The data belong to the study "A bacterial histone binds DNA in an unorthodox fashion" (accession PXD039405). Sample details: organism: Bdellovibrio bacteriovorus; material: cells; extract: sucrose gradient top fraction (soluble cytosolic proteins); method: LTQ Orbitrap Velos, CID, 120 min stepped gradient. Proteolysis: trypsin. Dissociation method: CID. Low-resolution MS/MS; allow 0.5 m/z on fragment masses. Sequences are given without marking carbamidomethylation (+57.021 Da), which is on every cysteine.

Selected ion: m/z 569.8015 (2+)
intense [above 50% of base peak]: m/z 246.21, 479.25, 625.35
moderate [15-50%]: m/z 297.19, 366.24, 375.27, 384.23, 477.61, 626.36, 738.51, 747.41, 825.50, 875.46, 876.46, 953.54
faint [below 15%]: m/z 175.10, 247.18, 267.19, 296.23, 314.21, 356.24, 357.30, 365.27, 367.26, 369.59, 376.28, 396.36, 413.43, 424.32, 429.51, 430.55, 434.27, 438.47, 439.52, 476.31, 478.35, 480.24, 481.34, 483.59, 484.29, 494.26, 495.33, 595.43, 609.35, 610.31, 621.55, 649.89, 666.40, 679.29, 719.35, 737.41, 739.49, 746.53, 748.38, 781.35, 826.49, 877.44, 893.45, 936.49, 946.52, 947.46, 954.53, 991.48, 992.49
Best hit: QGQSLLHEAR - 0.99
Modifications: none; Calculated mass: 1137.5891 Da; Explained intensity: 65%; Bond coverage: 7 of 9; From protein: Large Ala/Glu-rich protein (Bd1169, Q6MNR9); Organism: Bdellovibrio bacteriovorus; Measured neutral mass: 1137.588 Da; Order taken from the database: Q1-G2, L6-H7
Peak assignments: 175.10 [y1], 246.21 [y2], 375.27 [y3], 625.35 [y5], 738.51 [y6], 825.50 [y7], 413.43 [y7^2], 953.54 [y8], 477.61 [y8^2], 314.21 [b3], 893.45 [b8], 357.30 [y3-H2O], 494.26 [y4-H2O], 495.33 [y4-NH3], 296.23 [b3-H2O], 297.19 [b3-NH3], 384.23 [b4-NH3], 609.35 [b6-H2O], 746.53 [b7-H2O], 747.41 [b7-NH3], 875.46 [b8-H2O], 876.46 [b8-NH3], 946.52 [b9-H2O], 947.46 [b9-NH3], 376.28 [y3+i], 626.36 [y5+i], 739.49 [y6+i], 748.38 [b7-NH3+i], 826.49 [y7+i], 877.44 [b8-NH3+i], 954.53 [y8+i]